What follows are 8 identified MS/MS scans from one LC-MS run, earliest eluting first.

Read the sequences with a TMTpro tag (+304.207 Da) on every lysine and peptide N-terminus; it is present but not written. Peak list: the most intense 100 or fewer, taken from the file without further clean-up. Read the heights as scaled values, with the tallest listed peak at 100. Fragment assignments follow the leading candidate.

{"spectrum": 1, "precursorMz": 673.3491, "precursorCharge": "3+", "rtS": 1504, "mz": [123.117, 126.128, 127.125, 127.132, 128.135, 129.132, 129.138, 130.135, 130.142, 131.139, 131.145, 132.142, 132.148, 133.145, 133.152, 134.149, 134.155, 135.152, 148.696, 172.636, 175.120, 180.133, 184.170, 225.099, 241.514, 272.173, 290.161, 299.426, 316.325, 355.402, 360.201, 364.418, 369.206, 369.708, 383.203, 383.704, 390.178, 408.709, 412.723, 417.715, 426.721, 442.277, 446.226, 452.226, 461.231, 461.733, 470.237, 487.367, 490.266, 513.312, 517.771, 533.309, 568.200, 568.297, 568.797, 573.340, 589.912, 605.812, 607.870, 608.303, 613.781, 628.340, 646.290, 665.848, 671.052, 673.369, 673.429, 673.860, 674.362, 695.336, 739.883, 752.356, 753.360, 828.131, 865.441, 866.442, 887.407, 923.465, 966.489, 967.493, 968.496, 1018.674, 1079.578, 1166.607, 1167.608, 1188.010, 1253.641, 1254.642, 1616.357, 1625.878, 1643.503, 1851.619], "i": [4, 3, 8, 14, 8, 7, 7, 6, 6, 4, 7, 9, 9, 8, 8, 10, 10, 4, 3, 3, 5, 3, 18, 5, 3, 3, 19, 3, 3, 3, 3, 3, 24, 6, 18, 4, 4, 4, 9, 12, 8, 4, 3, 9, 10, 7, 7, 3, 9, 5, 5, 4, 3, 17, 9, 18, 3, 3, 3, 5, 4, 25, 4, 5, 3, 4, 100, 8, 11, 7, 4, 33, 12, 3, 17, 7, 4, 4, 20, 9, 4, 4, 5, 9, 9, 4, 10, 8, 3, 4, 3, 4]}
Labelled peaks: 175.120 -> y1, 608.303 -> y6, 695.336 -> y7, 752.356 -> y8, 865.441 -> y9, 966.489 -> y10, 1079.578 -> y11, 1166.607 -> y12, 1253.641 -> y13, 442.277 -> b1, 513.312 -> b2, 628.340 -> b3, 383.203 -> b4++, 426.721 -> b5++, 470.237 -> b6++, 417.715 -> b5-H2O++, 461.231 -> b6-H2O++, 517.771 -> b7-H2O++, 568.297 -> b8-H2O++, 225.099 -> int HS, 126.128 -> reporter, 127.125 -> reporter, 127.132 -> reporter, 128.135 -> reporter, 129.132 -> reporter, 129.138 -> reporter, 130.135 -> reporter, 130.142 -> reporter, 131.139 -> reporter, 131.145 -> reporter, 132.142 -> reporter, 132.148 -> reporter, 133.145 -> reporter, 133.152 -> reporter, 134.149 -> reporter, 134.155 -> reporter, 135.152 -> reporter, 383.704 -> b4++ iso1, 461.733 -> b6-H2O++ iso1, 568.797 -> b8-H2O++ iso1, 753.360 -> y8 iso1, 866.442 -> y9 iso1, 967.493 -> y10 iso1, 968.496 -> y10 iso2, 1167.608 -> y12 iso1, 1254.642 -> y13 iso1
Possible peptides:
1) HADHSSLTLGSGSSTTR 0.99
Chemical formula: C76[13C]7H137N25[15N]2O31; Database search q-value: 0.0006; Protein's organism: Mus musculus; Order not fixed by the main ion series: G12-T16

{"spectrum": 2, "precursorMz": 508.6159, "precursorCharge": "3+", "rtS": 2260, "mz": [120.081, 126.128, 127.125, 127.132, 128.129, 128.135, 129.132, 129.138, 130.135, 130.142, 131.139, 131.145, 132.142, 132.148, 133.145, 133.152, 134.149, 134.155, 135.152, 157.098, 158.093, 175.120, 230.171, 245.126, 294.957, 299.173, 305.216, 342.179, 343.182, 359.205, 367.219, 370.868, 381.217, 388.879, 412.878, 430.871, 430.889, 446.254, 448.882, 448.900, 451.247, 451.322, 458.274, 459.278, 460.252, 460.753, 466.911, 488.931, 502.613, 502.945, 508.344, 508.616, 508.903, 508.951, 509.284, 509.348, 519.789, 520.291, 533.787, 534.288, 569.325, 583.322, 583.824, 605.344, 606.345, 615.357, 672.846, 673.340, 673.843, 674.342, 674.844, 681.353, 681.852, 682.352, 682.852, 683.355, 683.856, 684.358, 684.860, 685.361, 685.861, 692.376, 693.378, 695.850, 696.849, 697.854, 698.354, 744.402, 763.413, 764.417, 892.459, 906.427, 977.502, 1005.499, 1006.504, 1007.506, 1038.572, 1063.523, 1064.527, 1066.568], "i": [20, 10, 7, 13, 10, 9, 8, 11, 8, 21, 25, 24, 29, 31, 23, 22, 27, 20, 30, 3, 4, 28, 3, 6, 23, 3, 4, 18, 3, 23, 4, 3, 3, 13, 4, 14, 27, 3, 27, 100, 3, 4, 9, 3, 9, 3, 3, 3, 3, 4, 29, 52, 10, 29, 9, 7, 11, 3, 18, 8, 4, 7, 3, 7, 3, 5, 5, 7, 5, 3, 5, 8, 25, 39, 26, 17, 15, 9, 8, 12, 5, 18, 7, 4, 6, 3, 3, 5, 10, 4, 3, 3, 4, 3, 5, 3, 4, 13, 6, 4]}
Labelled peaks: 175.120 -> y1, 359.205 -> y3, 458.274 -> y4, 605.344 -> y5, 692.376 -> y6, 763.413 -> y7, 892.459 -> y8, 1006.504 -> y9, 1063.523 -> y10, 381.217 -> b4++, 460.252 -> b6++, 1066.568 -> b7, 533.787 -> b7++, 583.322 -> b8++, 158.093 -> y1-NH3, 245.126 -> y2-NH3, 342.179 -> y3-NH3, 615.357 -> b3-NH3, 744.402 -> b4-NH3, 451.247 -> b6-H2O++, 1038.572 -> a7, 502.613 -> parent-H2O+++, 502.945 -> parent-NH3+++, 508.616 -> parent+++, 120.081 -> Imm-F, 305.216 -> whole tag, 126.128 -> reporter, 127.125 -> reporter, 127.132 -> reporter, 128.129 -> reporter, 128.135 -> reporter, 129.132 -> reporter, 129.138 -> reporter, 130.135 -> reporter, 130.142 -> reporter, 131.139 -> reporter, 131.145 -> reporter, 132.142 -> reporter, 132.148 -> reporter, 133.145 -> reporter, 133.152 -> reporter, 134.149 -> reporter, 134.155 -> reporter, 135.152 -> reporter, 343.182 -> y3-NH3 iso1, 459.278 -> y4 iso1, 460.753 -> b6++ iso1, 508.951 -> parent+++ iso1, 509.284 -> parent+++ iso2, 534.288 -> b7++ iso1, 583.824 -> b8++ iso1, 606.345 -> y5 iso1, 693.378 -> y6 iso1, 764.417 -> y7 iso1, 1007.506 -> y9 iso1, 1064.527 -> y10 iso1
Possible peptides:
1) RGNEASFVPSR 0.99
Chemical formula: C59[13C]7H107N19[15N]2O20; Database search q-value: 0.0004; Protein's organism: Mus musculus; Order not fixed by the main ion series: P9-S10

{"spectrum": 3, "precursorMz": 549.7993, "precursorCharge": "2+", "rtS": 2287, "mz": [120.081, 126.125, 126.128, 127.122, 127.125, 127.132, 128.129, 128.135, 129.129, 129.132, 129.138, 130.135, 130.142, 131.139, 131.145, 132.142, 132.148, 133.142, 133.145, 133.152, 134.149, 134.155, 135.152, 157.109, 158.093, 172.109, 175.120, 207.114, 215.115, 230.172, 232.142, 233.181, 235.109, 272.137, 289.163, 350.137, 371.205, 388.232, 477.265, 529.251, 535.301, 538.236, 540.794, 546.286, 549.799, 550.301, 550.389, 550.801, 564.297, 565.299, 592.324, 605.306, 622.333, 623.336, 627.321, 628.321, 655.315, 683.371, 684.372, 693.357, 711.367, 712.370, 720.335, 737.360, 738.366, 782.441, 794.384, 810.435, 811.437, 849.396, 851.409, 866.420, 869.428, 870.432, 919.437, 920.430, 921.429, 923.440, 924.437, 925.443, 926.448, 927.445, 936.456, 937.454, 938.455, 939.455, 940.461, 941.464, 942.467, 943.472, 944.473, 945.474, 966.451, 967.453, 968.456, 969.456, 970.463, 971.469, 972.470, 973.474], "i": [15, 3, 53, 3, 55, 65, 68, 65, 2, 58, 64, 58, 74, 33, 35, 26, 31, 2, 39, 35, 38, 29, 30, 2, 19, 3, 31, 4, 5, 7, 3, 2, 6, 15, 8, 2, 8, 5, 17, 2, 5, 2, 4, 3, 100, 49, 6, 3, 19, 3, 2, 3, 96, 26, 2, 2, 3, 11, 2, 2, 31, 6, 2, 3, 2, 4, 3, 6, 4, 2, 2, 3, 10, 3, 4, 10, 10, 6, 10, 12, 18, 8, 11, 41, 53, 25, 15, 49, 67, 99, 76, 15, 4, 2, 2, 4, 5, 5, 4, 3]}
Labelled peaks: 175.120 -> y1, 232.142 -> y2, 289.163 -> y3, 388.232 -> y4, 535.301 -> y5, 622.333 -> y6, 737.360 -> y7, 477.265 -> b2, 564.297 -> b3, 711.367 -> b4, 810.435 -> b5, 157.109 -> y1-H2O, 158.093 -> y1-NH3, 215.115 -> y2-NH3, 272.137 -> y3-NH3, 371.205 -> y4-NH3, 605.306 -> y6-NH3, 720.335 -> y7-NH3, 546.286 -> b3-H2O, 693.357 -> b4-H2O, 683.371 -> a4, 782.441 -> a5, 540.794 -> parent-H2O++, 549.799 -> parent++, 350.137 -> int DSF, 120.081 -> Imm-F, 126.125 -> reporter, 126.128 -> reporter, 127.122 -> reporter, 127.125 -> reporter, 127.132 -> reporter, 128.129 -> reporter, 128.135 -> reporter, 129.129 -> reporter, 129.132 -> reporter, 129.138 -> reporter, 130.135 -> reporter, 130.142 -> reporter, 131.139 -> reporter, 131.145 -> reporter, 132.142 -> reporter, 132.148 -> reporter, 133.142 -> reporter, 133.145 -> reporter, 133.152 -> reporter, 134.149 -> reporter, 134.155 -> reporter, 135.152 -> reporter, 550.301 -> parent++ iso1, 550.801 -> parent++ iso2, 565.299 -> b3 iso1, 623.336 -> y6 iso1, 684.372 -> a4 iso1, 712.370 -> b4 iso1, 738.366 -> y7 iso1, 811.437 -> b5 iso1
Possible peptides:
1) GDSFVGGR 0.99
Chemical formula: C41[13C]7H76N12[15N]2O15; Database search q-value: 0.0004; Protein's organism: Mus musculus; Order not fixed by the main ion series: none

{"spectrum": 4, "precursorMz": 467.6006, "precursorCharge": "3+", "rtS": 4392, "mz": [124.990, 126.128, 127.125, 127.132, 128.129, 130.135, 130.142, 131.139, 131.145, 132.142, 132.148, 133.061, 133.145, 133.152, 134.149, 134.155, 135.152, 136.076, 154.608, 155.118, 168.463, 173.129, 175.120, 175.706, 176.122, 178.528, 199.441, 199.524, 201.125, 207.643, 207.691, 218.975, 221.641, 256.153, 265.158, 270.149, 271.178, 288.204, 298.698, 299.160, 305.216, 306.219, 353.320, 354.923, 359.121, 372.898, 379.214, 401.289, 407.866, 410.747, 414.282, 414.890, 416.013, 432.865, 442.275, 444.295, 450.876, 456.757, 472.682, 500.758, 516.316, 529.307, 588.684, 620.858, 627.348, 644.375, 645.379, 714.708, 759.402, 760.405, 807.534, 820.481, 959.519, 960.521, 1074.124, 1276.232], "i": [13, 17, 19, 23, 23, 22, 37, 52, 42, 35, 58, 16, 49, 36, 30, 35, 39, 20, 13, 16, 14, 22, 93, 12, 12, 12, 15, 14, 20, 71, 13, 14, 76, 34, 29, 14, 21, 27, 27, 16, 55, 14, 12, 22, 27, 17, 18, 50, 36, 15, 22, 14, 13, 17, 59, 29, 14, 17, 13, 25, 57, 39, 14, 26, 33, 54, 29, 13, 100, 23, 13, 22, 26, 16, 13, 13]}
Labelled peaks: 175.120 -> y1, 288.204 -> y2, 401.289 -> y3, 516.316 -> y4, 644.375 -> y5, 759.402 -> y6, 959.519 -> y8, 442.275 -> b1, 221.641 -> b1++, 529.307 -> b2, 265.158 -> b2++, 379.214 -> b4++, 500.758 -> b6++, 271.178 -> y2-NH3, 627.348 -> y5-NH3, 256.153 -> b2-H2O++, 414.282 -> a1, 173.129 -> int SL-CO, 201.125 -> int SL, 359.121 -> int DQD, 305.216 -> whole tag, 126.128 -> reporter, 127.125 -> reporter, 127.132 -> reporter, 128.129 -> reporter, 130.135 -> reporter, 130.142 -> reporter, 131.139 -> reporter, 131.145 -> reporter, 132.142 -> reporter, 132.148 -> reporter, 133.145 -> reporter, 133.152 -> reporter, 134.149 -> reporter, 134.155 -> reporter, 135.152 -> reporter, 176.122 -> y1 iso1, 306.219 -> whole tag iso1, 645.379 -> y5 iso1, 760.405 -> y6 iso1, 960.521 -> y8 iso1
Possible peptides:
1) HSLDQDLLR 0.99
Chemical formula: C54[13C]7H102N16[15N]2O19; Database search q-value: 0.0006; Protein's organism: Mus musculus; Order not fixed by the main ion series: none

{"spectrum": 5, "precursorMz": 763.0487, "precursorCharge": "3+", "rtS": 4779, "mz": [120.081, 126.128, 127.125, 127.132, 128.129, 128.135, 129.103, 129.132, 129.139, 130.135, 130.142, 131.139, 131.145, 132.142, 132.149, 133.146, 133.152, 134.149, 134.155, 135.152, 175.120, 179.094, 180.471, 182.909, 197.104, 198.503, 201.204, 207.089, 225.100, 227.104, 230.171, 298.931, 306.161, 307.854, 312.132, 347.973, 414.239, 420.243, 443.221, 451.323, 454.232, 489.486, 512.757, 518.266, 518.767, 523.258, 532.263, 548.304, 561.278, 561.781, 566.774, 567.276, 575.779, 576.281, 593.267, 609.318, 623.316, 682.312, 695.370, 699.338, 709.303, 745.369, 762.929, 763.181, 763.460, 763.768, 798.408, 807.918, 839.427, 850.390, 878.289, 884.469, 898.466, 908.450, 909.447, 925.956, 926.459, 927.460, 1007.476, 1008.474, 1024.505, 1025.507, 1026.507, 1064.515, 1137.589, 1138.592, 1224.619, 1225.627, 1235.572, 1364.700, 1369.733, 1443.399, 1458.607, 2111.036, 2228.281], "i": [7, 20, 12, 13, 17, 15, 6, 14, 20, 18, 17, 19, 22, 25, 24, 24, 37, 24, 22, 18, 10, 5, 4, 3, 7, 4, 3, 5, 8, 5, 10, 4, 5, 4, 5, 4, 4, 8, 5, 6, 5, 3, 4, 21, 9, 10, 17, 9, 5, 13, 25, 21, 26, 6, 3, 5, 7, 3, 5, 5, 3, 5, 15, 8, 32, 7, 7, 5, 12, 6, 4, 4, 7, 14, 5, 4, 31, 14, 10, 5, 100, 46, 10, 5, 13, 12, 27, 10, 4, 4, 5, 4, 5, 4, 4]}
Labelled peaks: 175.120 -> y1, 306.161 -> y2, 443.221 -> y3, 699.338 -> y5, 798.408 -> y6, 1024.505 -> y8, 512.757 -> y8++, 1137.589 -> y9, 1224.619 -> y10, 420.243 -> b1, 548.304 -> b2, 695.370 -> b3, 839.427 -> b5, 926.459 -> b6, 532.263 -> b7++, 575.779 -> b8++, 745.369 -> b11++, 682.312 -> y5-NH3, 1007.476 -> y8-NH3, 908.450 -> b6-H2O, 523.258 -> b7-H2O++, 566.774 -> b8-H2O++, 623.316 -> b9-H2O++, 898.466 -> a6, 197.104 -> int SH-CO, 207.089 -> int SH-H2O, 225.100 -> int SH, 227.104 -> int PE, 312.132 -> int SSH, 454.232 -> int PEVQ, 120.081 -> Imm-F, 126.128 -> reporter, 127.125 -> reporter, 127.132 -> reporter, 128.129 -> reporter, 128.135 -> reporter, 129.132 -> reporter, 129.139 -> reporter, 130.135 -> reporter, 130.142 -> reporter, 131.139 -> reporter, 131.145 -> reporter, 132.142 -> reporter, 132.149 -> reporter, 133.146 -> reporter, 133.152 -> reporter, 134.149 -> reporter, 134.155 -> reporter, 135.152 -> reporter, 567.276 -> b8-H2O++ iso1, 576.281 -> b8++ iso1, 909.447 -> b6-H2O iso1, 927.460 -> b6 iso1, 1008.474 -> y8-NH3 iso1, 1025.507 -> y8 iso1, 1026.507 -> y8 iso2, 1138.592 -> y9 iso1, 1225.627 -> y10 iso1
Possible peptides:
1) DQFGSSHSLPEVQQHMR 0.99
Chemical formula: C91[13C]7H152N28[15N]2O31S; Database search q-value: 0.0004; Protein's organism: Mus musculus; Order not fixed by the main ion series: G4-S5, P10-E11

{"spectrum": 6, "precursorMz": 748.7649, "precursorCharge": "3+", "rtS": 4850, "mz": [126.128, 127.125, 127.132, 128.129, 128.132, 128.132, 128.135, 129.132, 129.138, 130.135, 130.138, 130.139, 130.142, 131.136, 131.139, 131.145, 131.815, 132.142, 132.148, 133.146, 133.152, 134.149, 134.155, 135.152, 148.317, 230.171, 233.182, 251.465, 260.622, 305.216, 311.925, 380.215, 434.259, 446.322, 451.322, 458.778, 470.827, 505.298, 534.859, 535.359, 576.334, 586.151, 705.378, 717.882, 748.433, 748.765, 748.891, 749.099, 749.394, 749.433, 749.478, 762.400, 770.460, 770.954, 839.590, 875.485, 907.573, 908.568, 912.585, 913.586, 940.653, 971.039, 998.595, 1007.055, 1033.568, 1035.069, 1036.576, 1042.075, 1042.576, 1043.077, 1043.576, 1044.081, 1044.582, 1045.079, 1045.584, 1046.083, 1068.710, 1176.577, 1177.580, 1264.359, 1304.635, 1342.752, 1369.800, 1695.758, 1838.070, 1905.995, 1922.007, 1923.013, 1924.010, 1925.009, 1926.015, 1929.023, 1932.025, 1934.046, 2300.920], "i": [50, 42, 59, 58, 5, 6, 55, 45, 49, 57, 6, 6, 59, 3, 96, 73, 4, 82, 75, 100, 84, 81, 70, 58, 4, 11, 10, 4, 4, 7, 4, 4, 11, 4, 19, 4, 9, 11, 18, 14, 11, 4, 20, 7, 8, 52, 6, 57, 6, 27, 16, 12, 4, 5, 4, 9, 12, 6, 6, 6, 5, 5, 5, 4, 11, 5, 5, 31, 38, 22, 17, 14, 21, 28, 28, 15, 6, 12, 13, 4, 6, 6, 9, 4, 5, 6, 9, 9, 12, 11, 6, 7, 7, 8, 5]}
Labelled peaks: 451.322 -> y1, 940.653 -> y3, 470.827 -> y3++, 1068.710 -> y5, 534.859 -> y5++, 1369.800 -> y8, 770.460 -> y10++, 434.259 -> b1, 505.298 -> b2, 576.334 -> b3, 705.378 -> b4, 762.400 -> b5, 875.485 -> b6, 1176.577 -> b9, 1304.635 -> b11, 748.765 -> parent+++, 305.216 -> whole tag, 126.128 -> reporter, 127.125 -> reporter, 127.132 -> reporter, 128.129 -> reporter, 128.132 -> reporter, 128.132 -> reporter, 128.135 -> reporter, 129.132 -> reporter, 129.138 -> reporter, 130.135 -> reporter, 130.138 -> reporter, 130.139 -> reporter, 130.142 -> reporter, 131.136 -> reporter, 131.139 -> reporter, 131.145 -> reporter, 132.142 -> reporter, 132.148 -> reporter, 133.146 -> reporter, 133.152 -> reporter, 134.149 -> reporter, 134.155 -> reporter, 135.152 -> reporter, 535.359 -> y5++ iso1, 749.099 -> parent+++ iso1, 749.433 -> parent+++ iso2, 770.954 -> y10++ iso1, 1177.580 -> b9 iso1
Possible peptides:
1) EAAEGLGEDGAGKK 0.99
Chemical formula: C78[13C]21H165N19[15N]6O32; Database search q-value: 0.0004; Protein's organism: Mus musculus; Order not fixed by the main ion series: G7-D9, G10-A11, G12-K13

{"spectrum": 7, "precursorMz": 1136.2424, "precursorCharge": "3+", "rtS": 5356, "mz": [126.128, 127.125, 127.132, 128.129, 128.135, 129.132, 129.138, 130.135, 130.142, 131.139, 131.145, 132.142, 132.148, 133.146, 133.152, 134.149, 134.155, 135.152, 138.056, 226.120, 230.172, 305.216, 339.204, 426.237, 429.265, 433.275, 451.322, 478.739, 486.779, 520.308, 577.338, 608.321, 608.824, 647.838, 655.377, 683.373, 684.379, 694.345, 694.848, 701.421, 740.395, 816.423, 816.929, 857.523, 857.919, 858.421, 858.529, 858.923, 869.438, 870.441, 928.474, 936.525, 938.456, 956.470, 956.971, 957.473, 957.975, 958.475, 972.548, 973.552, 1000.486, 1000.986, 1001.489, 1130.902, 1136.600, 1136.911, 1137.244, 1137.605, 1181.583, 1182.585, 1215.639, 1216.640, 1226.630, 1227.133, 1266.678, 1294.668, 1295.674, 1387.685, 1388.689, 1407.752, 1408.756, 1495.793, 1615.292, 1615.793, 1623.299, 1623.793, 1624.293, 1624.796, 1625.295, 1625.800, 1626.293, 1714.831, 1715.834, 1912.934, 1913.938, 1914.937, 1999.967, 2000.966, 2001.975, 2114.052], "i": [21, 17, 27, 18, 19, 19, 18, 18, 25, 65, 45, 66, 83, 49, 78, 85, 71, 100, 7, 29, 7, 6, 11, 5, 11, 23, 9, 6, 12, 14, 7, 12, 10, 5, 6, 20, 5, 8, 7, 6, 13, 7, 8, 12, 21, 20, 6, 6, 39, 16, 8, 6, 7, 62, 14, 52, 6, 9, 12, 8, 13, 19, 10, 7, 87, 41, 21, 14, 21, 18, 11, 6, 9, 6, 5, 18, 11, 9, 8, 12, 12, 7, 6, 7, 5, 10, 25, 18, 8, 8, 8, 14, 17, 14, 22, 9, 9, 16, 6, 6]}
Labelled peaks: 451.322 -> y1, 701.421 -> y3, 857.523 -> y4, 429.265 -> y4++, 972.548 -> y5, 486.779 -> y5++, 1215.639 -> y7, 608.321 -> y7++, 1387.685 -> y9, 694.345 -> y9++, 1714.831 -> y12, 857.919 -> y12++, 1912.934 -> y14, 1999.967 -> y15, 1000.486 -> y15++, 433.275 -> b1, 520.308 -> b2, 683.373 -> b3, 740.395 -> b4, 869.438 -> b5, 956.470 -> b6, 1181.583 -> b8, 1294.668 -> b9, 1407.752 -> b10, 938.456 -> b6-H2O, 655.377 -> a3, 928.474 -> a6, 1266.678 -> a9, 226.120 -> int PQ, 339.204 -> int PQL, 426.237 -> int SPQL, 305.216 -> whole tag, 126.128 -> reporter, 127.125 -> reporter, 127.132 -> reporter, 128.129 -> reporter, 128.135 -> reporter, 129.132 -> reporter, 129.138 -> reporter, 130.135 -> reporter, 130.142 -> reporter, 131.139 -> reporter, 131.145 -> reporter, 132.142 -> reporter, 132.148 -> reporter, 133.146 -> reporter, 133.152 -> reporter, 134.149 -> reporter, 134.155 -> reporter, 135.152 -> reporter, 608.824 -> y7++ iso1, 684.379 -> b3 iso1, 694.848 -> y9++ iso1, 858.421 -> y12++ iso1, 858.529 -> y4 iso1, 858.923 -> y12++ iso2, 870.441 -> b5 iso1, 957.473 -> b6 iso1, 958.475 -> b6 iso2, 973.552 -> y5 iso1, 1000.986 -> y15++ iso1, 1001.489 -> y15++ iso2, 1182.585 -> b8 iso1, 1216.640 -> y7 iso1, 1295.674 -> b9 iso1, 1388.689 -> y9 iso1, 1408.756 -> b10 iso1, 1715.834 -> y12 iso1, 1913.938 -> y14 iso1, 1914.937 -> y14 iso2, 2000.966 -> y15 iso1, 2001.975 -> y15 iso2
Possible peptides:
1) QSYGESPQLLSPTPTEGDQDDRSYK 0.99
Chemical formula: C134[13C]14H230N34[15N]4O53; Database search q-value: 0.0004; Order not fixed by the main ion series: P7-Q8, P12-T13, P14-E16, G17-D18, Q19-D20, S23-Y24

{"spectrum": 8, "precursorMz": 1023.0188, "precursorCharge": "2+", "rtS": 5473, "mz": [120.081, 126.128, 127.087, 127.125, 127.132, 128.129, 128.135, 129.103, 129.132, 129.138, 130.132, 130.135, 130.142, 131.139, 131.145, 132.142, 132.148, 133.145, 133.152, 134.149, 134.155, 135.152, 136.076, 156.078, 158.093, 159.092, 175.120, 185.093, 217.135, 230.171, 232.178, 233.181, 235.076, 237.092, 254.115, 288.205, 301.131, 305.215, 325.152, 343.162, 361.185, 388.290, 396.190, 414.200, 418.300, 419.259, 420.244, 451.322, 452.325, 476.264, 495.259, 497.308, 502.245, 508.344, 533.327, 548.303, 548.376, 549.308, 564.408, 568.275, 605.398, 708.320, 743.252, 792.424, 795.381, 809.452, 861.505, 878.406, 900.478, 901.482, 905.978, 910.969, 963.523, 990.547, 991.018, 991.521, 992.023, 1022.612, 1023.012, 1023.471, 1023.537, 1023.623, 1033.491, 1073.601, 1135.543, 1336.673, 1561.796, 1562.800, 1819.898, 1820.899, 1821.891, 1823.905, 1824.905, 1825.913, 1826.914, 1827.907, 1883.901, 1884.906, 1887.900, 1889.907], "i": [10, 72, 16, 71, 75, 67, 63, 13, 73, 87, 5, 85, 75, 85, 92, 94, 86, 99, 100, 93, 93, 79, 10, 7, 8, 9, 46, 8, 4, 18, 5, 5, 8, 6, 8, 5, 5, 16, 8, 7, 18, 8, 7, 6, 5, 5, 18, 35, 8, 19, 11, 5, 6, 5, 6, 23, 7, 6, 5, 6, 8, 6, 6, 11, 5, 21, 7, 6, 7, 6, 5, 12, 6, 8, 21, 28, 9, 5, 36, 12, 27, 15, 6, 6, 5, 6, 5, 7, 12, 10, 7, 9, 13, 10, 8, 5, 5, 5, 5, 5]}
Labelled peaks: 175.120 -> y1, 420.244 -> b1, 533.327 -> b2, 861.505 -> b5, 990.547 -> b6, 158.093 -> y1-NH3, 476.264 -> y4-CH4SO, 878.406 -> y8-CH4SO, 1561.796 -> y14-CH4SO, 991.018 -> parent-CH4SO++, 1023.012 -> parent++, 120.081 -> Imm-F, 305.215 -> whole tag, 126.128 -> reporter, 127.125 -> reporter, 127.132 -> reporter, 128.129 -> reporter, 128.135 -> reporter, 129.132 -> reporter, 129.138 -> reporter, 130.132 -> reporter, 130.135 -> reporter, 130.142 -> reporter, 131.139 -> reporter, 131.145 -> reporter, 132.142 -> reporter, 132.148 -> reporter, 133.145 -> reporter, 133.152 -> reporter, 134.149 -> reporter, 134.155 -> reporter, 135.152 -> reporter, 991.521 -> parent-CH4SO++ iso1, 992.023 -> parent-CH4SO++ iso2, 1562.800 -> y14-CH4SO iso1
Possible peptides:
1) DLSLQEISAEDM(ox)AFR 0.99
Chemical formula: C81[13C]7H142N20[15N]2O31S; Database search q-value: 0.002; Protein's organism: Mus musculus; Order not fixed by the main ion series: S3-Q5, I7-F14

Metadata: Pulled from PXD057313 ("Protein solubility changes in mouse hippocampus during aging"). The sample was prepared from Mus musculus. Hippocampal tissue fractions run on short gels, in-gel trypsin digestion, TMT18-plex labelling, pooled, basic pH RP fractionation, nano C18 90 min gradient LC-MS/MS on Orbitrap Exploris 480, data-dependent HCD. Recorded for this sample: run type: fraction series; material: hippocampus; fraction: 34. Digestion was done with trypsin. Instrument and fragmentation method: Orbitrap Exploris 480, HCD.